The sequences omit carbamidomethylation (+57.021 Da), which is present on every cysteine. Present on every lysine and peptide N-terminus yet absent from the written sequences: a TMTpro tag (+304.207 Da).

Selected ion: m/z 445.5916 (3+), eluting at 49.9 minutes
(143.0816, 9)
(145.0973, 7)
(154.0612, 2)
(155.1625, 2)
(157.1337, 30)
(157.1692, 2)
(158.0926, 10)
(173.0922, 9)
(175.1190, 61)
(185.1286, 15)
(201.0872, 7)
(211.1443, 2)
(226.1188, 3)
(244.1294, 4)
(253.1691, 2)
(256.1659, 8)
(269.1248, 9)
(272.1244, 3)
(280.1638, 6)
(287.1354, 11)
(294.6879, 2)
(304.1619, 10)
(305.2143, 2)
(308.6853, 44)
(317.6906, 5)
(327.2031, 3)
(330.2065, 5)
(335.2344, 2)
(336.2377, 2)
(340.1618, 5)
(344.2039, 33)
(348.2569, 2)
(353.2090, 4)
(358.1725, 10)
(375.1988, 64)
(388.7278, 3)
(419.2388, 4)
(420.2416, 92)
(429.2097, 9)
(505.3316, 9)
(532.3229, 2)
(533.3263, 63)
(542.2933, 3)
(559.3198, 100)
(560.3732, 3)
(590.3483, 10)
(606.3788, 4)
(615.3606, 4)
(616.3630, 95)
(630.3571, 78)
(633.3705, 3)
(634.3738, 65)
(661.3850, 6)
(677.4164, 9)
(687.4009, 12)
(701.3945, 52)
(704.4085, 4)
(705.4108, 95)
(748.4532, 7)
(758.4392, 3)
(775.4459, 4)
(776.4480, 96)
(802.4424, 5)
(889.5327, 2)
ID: DITAALAAER
Assignment confidence: near certain
Not ruled out: -
Modified residues: only the fixed ones
Chemical formula: C51[13C]7H100N14[15N]2O19
Mass error: +0.3 ppm
Explained intensity: 86%
Cleavages seen: 9 of 9
Observed mass: 1333.753 Da
Stretches of unproven order: none
Assigned peaks: 175.1190 = y_1, 304.1619 = y_2, 375.1988 = y_3, 559.3198 = y_5, 280.1638 = y_5^2+, 630.3571 = y_6, 701.3945 = y_7, 802.4424 = y_8, 420.2416 = b_1, 533.3263 = b_2, 634.3738 = b_3, 705.4108 = b_4, 776.4480 = b_5, 889.5327 = b_6, 158.0926 = y_1-NH3, 287.1354 = y_2-NH3, 358.1725 = y_3-NH3, 429.2097 = y_4-NH3, 542.2933 = y_5-NH3, 616.3630 = b_3-H2O, 687.4009 = b_4-H2O, 758.4392 = b_5-H2O, 505.3316 = a_2, 606.3788 = a_3, 677.4164 = a_4, 748.4532 = a_5, 143.0816 = AA internal, 145.0973 = TA-CO internal, 157.1337 = AL-CO internal, 173.0922 = TA internal, 185.1286 = AL internal, 201.0872 = AE internal, 226.1188 = TAA-H2O internal, 244.1294 = TAA internal, 256.1659 = AAL internal, 272.1244 = AAE internal, 327.2031 = AALA internal, 305.2143 = whole tag

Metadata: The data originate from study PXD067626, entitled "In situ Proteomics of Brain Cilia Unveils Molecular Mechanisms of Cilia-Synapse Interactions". Biological source: Mus musculus. Conditions of this sample: extract: streptavidin-enriched biotinylated proteins; fraction: fraction 5. Peptides were produced with trypsin as the protease. For these spectra the fragmentation method was HCD.